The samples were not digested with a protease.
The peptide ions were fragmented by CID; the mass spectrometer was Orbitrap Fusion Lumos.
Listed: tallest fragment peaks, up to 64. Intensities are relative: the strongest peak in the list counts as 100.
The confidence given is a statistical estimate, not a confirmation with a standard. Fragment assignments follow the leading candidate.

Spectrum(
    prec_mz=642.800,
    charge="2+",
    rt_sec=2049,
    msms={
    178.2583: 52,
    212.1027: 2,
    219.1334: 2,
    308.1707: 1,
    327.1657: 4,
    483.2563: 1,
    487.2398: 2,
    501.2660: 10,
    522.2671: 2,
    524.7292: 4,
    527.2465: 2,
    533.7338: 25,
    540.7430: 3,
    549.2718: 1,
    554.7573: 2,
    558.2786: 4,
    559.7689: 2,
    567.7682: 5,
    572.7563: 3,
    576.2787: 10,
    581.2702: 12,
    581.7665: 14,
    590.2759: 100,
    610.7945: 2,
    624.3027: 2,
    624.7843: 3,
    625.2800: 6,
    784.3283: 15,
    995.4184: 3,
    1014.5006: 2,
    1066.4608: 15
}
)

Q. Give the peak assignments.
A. y2 +LS 219.13; y5 +PNA 501.27; b3 +VAH 308.17; b5 +VD 522.27; b7 +DM[+15.9949] 784.33; b9 +PN 995.42; b10 +A 1066.46; b10++ 533.73; b11++ +L 590.28; y5-H2O 483.26; b10-H2O++ 524.73; b11-H2O++ 581.27; b11-NH3++ 581.77; parent-CH4SO++ 610.79; internal PN 212.10

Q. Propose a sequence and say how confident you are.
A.
#1 VAHVDDM[+15.9949]PNALS | secure, 99%

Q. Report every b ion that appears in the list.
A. b3, b5, b7, b9, b10 and b11.

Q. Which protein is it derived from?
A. Hemoglobin subunit alpha (HBA1, P69905), residues 71 to 82.

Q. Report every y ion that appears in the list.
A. y2 and y5.

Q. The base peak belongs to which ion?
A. Ion b11++ is the peak at m/z 590.2759: the first 11 residues (VAHVDDMPNAL), charge 2+.